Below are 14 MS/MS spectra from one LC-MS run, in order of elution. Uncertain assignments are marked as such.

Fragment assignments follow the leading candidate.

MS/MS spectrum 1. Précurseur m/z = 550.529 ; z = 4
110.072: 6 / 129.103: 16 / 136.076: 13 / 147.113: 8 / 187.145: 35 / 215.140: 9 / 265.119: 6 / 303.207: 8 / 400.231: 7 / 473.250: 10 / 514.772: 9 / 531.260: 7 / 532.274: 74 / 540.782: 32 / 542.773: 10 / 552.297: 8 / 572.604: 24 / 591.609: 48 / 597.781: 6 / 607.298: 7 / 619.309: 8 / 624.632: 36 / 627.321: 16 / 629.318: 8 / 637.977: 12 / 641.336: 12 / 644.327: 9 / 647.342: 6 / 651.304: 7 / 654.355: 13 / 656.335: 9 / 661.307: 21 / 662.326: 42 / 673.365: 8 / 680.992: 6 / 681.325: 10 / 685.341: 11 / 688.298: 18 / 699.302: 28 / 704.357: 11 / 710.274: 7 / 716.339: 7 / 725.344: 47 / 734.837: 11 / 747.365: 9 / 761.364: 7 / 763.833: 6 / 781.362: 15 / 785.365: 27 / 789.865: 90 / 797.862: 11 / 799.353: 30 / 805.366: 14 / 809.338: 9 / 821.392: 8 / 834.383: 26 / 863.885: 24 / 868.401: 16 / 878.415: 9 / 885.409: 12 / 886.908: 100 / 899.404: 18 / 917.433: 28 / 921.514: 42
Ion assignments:
  147.113 y1
  532.274 y9^2+
  725.344 y13^2+
  789.865 y14^2+
  572.604 y15^3+
  886.908 y16^2+
  591.609 y16^3+
  624.632 y17^3+
  662.326 y18^3+
  215.140 b2
  129.103 y1-H2O
  716.339 y13-H2O^2+
  781.362 y14-NH3^2+
  187.145 a2
  110.072 immonium H
Rank 1: TLLVGHEAEADSRDEAETKK
How sure: high
Bond coverage: 8 of 19
Precursor neutral mass: 2198.087 Da
Residues whose order the peaks leave open: T1-L2, A8-D11, S12-K19

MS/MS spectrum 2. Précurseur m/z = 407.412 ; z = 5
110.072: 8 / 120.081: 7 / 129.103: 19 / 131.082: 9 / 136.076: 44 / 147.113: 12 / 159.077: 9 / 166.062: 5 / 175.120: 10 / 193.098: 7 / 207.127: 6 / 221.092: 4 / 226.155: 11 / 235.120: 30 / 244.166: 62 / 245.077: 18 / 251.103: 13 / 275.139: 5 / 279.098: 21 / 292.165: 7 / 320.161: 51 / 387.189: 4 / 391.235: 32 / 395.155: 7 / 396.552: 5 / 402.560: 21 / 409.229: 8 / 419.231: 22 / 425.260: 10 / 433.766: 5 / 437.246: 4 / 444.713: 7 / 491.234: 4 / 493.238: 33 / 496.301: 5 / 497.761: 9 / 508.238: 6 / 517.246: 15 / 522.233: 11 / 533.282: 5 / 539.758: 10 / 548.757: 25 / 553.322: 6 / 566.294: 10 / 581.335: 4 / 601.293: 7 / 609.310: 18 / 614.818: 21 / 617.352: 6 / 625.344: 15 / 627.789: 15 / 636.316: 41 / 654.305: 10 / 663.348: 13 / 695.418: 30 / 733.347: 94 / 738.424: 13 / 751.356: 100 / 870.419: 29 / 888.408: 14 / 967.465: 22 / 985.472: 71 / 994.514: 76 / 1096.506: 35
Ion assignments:
  147.113 y1
  244.166 y2
  994.514 y8
  497.761 y8^2+
  566.294 y9^2+
  614.818 y10^2+
  320.161 b3
  419.231 b4
  226.155 y2-H2O
  129.103 a2
  292.165 a3
  391.235 a4
  387.189 internal VSAE
  508.238 internal PHC[Carbamidomethyl]L
  517.246 internal C[Carbamidomethyl]LKD
  751.356 internal PHC[Carbamidomethyl]LKD
  110.072 immonium H
  136.076 immonium Y
Rank 1: VGYVVSAEPHPHC[Carbamidomethyl]LKDPK
How sure: high
Bond coverage: 7 of 17
Precursor neutral mass: 2032.024 Da
Residues whose order the peaks leave open: V1-Y3, V5-E8, P11-D16

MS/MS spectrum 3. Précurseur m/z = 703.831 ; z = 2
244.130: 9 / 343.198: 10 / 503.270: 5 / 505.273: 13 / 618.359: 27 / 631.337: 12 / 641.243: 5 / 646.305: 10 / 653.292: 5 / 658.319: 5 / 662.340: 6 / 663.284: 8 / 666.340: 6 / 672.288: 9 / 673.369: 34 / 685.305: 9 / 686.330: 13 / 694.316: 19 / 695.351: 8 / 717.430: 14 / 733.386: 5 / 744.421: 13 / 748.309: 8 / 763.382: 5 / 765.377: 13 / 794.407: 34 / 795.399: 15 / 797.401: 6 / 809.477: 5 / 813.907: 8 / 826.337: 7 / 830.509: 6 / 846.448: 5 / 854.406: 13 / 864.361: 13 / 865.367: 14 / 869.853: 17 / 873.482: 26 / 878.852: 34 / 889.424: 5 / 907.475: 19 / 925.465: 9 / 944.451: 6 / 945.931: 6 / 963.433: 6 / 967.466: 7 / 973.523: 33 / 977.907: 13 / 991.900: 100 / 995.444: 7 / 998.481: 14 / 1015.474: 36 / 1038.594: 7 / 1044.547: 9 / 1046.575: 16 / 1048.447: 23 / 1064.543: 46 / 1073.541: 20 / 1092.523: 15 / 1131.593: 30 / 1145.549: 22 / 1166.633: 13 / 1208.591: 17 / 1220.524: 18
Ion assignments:
  503.270 y4
  631.337 y5
  744.421 y6
  973.523 y8
  1044.547 y9
  1131.593 y10
  646.305 y11^2+
Rank 1: DC[Carbamidomethyl]SATQLQAAWR
How sure: high
Bond coverage: 7 of 11
Precursor neutral mass: 1405.647 Da
Residues whose order the peaks leave open: T5-Q6, A9-R12

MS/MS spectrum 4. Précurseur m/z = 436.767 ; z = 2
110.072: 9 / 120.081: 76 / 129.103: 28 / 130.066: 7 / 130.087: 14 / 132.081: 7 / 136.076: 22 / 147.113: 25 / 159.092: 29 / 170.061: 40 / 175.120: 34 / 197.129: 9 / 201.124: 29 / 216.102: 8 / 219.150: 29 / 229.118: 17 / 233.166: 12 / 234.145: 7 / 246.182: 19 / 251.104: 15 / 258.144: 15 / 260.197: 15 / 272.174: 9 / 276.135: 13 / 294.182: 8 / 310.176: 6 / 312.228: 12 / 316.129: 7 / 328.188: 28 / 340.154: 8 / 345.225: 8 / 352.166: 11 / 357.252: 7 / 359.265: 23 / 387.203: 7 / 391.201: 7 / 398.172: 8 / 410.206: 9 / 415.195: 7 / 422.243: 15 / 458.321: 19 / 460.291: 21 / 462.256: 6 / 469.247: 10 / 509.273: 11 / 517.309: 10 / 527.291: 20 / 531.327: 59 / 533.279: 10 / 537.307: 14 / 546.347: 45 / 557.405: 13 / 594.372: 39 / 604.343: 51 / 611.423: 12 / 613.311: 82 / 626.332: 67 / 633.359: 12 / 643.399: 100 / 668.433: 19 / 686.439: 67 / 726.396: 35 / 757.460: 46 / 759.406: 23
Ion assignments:
  147.113 y1
  246.182 y2
  359.265 y3
  557.405 y5
  686.439 y6
  316.129 b2
  415.195 b3
  129.103 y1-H2O
  130.087 y1-NH3
  668.433 y6-H2O
  387.203 a3
  159.092 immonium W
Rank 1: WEVVIVK
How sure: very high
Bond coverage: 6 of 6
Precursor neutral mass: 871.519 Da
Residues whose order the peaks leave open: none

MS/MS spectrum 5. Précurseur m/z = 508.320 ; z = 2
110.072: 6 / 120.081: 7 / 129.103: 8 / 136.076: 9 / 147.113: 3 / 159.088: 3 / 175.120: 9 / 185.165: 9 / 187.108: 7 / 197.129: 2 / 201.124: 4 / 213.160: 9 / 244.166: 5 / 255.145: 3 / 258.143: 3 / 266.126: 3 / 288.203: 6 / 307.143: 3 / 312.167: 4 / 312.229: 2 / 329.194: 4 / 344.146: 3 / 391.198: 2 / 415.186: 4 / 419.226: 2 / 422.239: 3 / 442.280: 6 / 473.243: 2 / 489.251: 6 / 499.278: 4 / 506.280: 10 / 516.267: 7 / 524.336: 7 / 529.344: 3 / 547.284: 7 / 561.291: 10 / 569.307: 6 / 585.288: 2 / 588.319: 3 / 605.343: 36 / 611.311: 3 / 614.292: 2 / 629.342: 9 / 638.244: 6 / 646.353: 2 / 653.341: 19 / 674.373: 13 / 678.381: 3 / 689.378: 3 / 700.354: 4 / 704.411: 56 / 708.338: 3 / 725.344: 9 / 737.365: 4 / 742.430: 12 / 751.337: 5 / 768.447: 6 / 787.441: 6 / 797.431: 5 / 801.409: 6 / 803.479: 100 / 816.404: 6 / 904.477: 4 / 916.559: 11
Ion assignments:
  175.120 y1
  329.194 y3
  442.280 y4
  605.343 y5
  704.411 y6
  803.479 y7
  916.559 y8
  213.160 b2
  312.229 b3
  255.145 y2-NH3
  312.167 y3-NH3
  588.319 y5-NH3
  185.165 a2
  136.076 immonium Y
Rank 1: VLVVYLGPR
How sure: very high
Bond coverage: 7 of 8
Precursor neutral mass: 1014.625 Da
Residues whose order the peaks leave open: G7-P8

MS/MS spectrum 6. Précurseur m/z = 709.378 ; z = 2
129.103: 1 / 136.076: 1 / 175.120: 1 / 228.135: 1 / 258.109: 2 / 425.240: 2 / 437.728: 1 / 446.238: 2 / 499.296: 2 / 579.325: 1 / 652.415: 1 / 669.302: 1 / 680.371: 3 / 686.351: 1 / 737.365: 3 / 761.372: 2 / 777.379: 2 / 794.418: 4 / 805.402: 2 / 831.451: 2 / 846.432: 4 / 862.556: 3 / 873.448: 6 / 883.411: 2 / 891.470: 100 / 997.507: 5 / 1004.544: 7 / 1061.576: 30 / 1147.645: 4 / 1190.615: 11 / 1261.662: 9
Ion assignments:
  175.120 y1
  579.325 y5
  680.371 y6
  794.418 y7
  891.470 y8
  446.238 y8^2+
  1004.544 y9
  1061.576 y10
  1190.615 y11
  1261.662 y12
  228.135 b3
  437.728 y8-NH3^2+
  129.103 a2
  258.109 internal AEG
Rank 1: GVAEGLPNTFLGSR
How sure: very high
Bond coverage: 9 of 13
Precursor neutral mass: 1416.741 Da
Residues whose order the peaks leave open: G1-V2, F10-S13

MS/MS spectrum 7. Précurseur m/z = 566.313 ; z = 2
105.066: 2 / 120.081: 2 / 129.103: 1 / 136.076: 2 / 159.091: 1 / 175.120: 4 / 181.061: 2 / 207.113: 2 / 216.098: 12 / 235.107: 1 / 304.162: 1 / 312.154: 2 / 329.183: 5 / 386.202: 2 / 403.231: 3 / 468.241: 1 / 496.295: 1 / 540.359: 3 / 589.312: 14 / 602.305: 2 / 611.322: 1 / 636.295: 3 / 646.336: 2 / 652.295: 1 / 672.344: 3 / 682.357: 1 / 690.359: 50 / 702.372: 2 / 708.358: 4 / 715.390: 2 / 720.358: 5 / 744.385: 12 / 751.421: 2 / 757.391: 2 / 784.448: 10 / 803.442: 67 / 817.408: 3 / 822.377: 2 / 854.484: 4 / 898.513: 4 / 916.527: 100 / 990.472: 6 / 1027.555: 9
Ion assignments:
  175.120 y1
  304.162 y2
  403.231 y3
  589.312 y4
  690.359 y5
  803.442 y6
  916.527 y7
  216.098 b2
  329.183 b3
  386.202 y3-NH3
  672.344 y5-H2O
  898.513 y7-H2O
  1027.555 y8-NH3
  312.154 b3-NH3
  159.091 immonium W
Rank 1: SQLLTWVER
How sure: very high
Bond coverage: 7 of 8
Precursor neutral mass: 1130.611 Da
Residues whose order the peaks leave open: S1-Q2

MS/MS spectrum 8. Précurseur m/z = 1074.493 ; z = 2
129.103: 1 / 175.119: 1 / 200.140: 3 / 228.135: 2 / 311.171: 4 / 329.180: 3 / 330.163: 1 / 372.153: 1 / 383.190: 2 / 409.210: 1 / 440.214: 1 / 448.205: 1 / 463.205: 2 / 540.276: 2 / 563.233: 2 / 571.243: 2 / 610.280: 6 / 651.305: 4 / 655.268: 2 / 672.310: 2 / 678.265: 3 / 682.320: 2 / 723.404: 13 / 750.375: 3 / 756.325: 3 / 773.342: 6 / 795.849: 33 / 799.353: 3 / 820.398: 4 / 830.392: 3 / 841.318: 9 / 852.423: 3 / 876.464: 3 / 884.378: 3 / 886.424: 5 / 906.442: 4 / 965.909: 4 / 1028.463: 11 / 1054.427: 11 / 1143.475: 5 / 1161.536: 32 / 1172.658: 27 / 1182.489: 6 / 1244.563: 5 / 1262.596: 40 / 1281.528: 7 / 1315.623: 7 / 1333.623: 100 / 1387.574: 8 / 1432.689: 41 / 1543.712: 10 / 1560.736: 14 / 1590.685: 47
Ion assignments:
  448.205 y4
  563.233 y5
  678.265 y6
  841.318 y7
  1054.427 y9
  1182.489 y10
  1590.685 y14
  795.849 y14^2+
  228.135 b2
  329.180 b3
  129.103 y1-H2O
  311.171 b3-H2O
  540.276 b5-NH3
  200.140 a2
  330.163 internal TLD
  409.210 internal PPDV
  440.214 internal PDVQ
  651.305 internal PPDVQN
Rank 1: NLTLDPPDVQNVYDDEDGK as its M+1 isotope
How sure: high
Bond coverage: 9 of 18
Precursor neutral mass: 2146.971 Da (M+1 peak)
Residues whose order the peaks leave open: N1-L2, L4-D5, P6-V9, N11-V12, E16-K19

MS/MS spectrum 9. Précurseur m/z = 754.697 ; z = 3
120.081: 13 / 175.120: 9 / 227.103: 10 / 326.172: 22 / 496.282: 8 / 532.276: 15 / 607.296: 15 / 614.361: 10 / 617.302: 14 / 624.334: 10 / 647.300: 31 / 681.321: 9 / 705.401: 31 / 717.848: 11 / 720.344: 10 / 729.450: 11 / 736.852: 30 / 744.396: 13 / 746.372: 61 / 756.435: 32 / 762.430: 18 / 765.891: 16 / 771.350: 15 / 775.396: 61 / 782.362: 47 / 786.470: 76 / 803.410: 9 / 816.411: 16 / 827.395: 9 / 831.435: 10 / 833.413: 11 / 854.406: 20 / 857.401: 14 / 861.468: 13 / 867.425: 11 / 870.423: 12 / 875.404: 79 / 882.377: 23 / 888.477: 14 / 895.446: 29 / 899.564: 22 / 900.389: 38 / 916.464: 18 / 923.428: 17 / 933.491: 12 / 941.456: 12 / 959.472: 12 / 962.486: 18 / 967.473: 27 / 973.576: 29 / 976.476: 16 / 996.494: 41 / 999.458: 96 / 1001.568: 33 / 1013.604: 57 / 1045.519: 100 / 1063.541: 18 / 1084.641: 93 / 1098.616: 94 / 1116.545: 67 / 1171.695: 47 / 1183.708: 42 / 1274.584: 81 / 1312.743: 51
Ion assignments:
  175.120 y1
  532.276 y4
  647.300 y5
  746.372 y6
  875.404 y7
  1045.519 y9
  1116.545 y10
  771.350 b7
  900.389 b8
  999.458 b9
  1274.584 b12
  857.401 y7-H2O
  882.377 b8-H2O
  120.081 immonium F
Rank 1: EAAMRPDEVFAGLEVDEEVR
How sure: very high
Bond coverage: 11 of 19
Precursor neutral mass: 2261.069 Da
Residues whose order the peaks leave open: E1-D7, E17-V19
Apparently also in the isolation window: VPEVANLGLDVVGVK, 2+, precursor 754.94. Ions: b3 326.172, y7 729.450, y8 786.470, y10 1013.604, y11 1084.641, y12 1183.708, y13 1312.743

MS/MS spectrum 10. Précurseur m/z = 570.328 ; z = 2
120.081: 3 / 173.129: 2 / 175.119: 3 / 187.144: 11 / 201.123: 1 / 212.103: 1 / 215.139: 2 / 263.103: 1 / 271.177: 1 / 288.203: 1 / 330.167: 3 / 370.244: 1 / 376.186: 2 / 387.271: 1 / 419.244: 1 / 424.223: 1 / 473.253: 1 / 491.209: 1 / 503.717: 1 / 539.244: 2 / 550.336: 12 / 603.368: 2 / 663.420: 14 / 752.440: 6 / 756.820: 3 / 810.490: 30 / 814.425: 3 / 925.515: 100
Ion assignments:
  175.119 y1
  288.203 y2
  387.271 y3
  550.336 y4
  663.420 y5
  810.490 y6
  925.515 y7
  215.139 b2
  330.167 b3
  271.177 y2-NH3
  370.244 y3-NH3
  187.144 a2
  263.103 internal DF
  376.186 internal LDF
  424.223 internal FLY
  120.081 immonium F
Rank 1: TLDFLYVLR
How sure: very high
Bond coverage: 7 of 8
Precursor neutral mass: 1138.641 Da
Residues whose order the peaks leave open: T1-L2

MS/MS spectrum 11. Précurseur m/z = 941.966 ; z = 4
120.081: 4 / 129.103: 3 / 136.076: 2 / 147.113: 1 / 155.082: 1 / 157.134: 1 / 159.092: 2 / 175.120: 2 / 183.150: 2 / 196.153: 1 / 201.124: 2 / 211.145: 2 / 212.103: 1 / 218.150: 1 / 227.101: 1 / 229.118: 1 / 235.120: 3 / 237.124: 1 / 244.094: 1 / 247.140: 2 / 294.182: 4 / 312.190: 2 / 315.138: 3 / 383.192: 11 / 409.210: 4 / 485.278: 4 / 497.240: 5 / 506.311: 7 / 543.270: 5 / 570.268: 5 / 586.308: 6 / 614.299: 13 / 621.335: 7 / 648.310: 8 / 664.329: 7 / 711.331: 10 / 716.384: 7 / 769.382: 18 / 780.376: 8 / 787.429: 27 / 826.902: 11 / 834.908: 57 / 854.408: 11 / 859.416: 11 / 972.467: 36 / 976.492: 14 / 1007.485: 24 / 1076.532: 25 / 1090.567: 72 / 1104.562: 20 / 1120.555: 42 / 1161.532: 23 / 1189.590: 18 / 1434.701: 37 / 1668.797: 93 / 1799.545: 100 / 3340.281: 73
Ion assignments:
  175.120 y1
  506.311 y4
  621.335 y5
  1090.567 y9
  1434.701 y12
  1668.797 y14
  834.908 y14^2+
  229.118 b2
  614.299 b5
  976.492 y8-NH3
  201.124 a2
  294.182 internal PLT-H2O
  312.190 internal PLT
  383.192 internal PGID
  120.081 immonium F
  136.076 immonium Y
  159.092 immonium W
Rank 1: EVWQANPGIDPLTYGDIGGLPHTNEPC[Carbamidomethyl]VLDFLAR
How sure: low
Precursor neutral mass: 3763.835 Da

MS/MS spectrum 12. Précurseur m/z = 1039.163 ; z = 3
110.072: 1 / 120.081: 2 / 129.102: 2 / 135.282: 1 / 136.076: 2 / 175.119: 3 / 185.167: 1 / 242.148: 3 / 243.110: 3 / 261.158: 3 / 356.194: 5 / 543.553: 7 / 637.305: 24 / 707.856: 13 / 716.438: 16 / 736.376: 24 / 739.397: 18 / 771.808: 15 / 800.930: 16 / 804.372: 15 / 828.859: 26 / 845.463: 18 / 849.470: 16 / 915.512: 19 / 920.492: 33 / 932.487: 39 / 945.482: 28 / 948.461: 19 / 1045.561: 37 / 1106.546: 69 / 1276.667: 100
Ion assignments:
  175.119 y1
  637.305 y6
  736.376 y7
  920.492 y9
  1276.667 y13
  771.808 b13^2+
  120.081 immonium F
  136.076 immonium Y
Rank 1: NPFSDEKDEMYGELALGLGEAIVGNYAGR
How sure: high
Bond coverage: 6 of 28
Precursor neutral mass: 3114.467 Da
Residues whose order the peaks leave open: N1-E13, L14-L16, G17-E20, A21-I22, G24-G28

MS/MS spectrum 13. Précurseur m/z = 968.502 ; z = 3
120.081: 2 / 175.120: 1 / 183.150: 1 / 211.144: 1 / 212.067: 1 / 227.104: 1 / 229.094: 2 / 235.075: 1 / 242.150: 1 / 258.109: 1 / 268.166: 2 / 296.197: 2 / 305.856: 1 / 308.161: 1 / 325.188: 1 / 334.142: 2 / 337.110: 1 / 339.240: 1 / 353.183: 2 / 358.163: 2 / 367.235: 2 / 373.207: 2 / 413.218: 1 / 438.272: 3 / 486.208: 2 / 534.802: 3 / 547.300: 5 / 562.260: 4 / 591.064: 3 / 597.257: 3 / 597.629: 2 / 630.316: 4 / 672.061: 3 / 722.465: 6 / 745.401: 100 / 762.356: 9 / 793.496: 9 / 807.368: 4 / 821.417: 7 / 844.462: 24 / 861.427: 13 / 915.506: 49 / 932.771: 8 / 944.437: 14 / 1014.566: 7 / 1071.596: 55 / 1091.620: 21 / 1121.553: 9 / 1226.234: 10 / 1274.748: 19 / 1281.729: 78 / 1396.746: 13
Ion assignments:
  175.120 y1
  547.300 y4
  745.401 y6
  373.207 y6^2+
  844.462 y7
  915.506 y8
  1014.566 y9
  1071.596 y10
  1281.729 y12
  1396.746 y13
  258.109 b2
  353.183 b3-H2O
  597.257 b5-H2O
  944.437 b8-H2O
  183.150 internal PL-CO
  211.144 internal PL
  235.075 internal SM[Oxidation]
  242.150 internal QL
  268.166 internal PLG
  334.142 internal VSM[Oxidation]
  358.163 internal LED
  367.235 internal PLGV
  438.272 internal PLGVA
  120.081 immonium F
Rank 1: EQLEDFVTVSM[Oxidation]VLDPLGVAVPTPFQR
How sure: high
Bond coverage: 10 of 25
Precursor neutral mass: 2902.484 Da
Residues whose order the peaks leave open: E1-Q2, L3-L13, P15-L16, P21-T22, P23-Q25

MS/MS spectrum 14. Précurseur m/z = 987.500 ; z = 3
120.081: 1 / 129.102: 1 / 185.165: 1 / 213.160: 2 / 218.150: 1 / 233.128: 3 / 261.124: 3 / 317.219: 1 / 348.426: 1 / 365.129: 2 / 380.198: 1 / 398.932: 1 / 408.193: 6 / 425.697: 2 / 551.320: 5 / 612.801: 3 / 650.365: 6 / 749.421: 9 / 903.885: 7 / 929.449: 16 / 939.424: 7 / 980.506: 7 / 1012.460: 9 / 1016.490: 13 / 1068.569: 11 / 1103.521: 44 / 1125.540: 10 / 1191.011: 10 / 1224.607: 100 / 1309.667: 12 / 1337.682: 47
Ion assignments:
  218.150 y2
  317.219 y3
  551.320 y5
  929.449 y8
  1016.490 y9
  1103.521 y10
  213.160 b2
  650.365 b6
  1224.607 b11
  612.801 b11^2+
  1337.682 b12
  129.102 y1-H2O
  185.165 a2
  233.128 internal PY-CO
  261.124 internal PY
  408.193 internal PYF
  120.081 immonium F
Rank 1: VLVSNHVSC[Carbamidomethyl]LDIPYFISSC[Carbamidomethyl]FASFVAK
How sure: high
Bond coverage: 10 of 25
Precursor neutral mass: 2959.478 Da
Residues whose order the peaks leave open: V1-L2, V3-H6, V7-D11, P13-I16, C19-A21, S22-F23, A25-K26

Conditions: The study covers Homo sapiens and Toxoplasma gondii RH. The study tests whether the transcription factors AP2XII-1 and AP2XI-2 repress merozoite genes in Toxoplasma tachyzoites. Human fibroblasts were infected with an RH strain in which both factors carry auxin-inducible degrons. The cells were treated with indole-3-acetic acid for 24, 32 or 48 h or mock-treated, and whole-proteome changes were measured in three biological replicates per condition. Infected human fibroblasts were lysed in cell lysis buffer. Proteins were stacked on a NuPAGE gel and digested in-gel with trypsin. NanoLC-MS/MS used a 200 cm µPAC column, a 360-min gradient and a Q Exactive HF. Cleavage enzyme: trypsin. Instrument of acquisition: Q Exactive HF.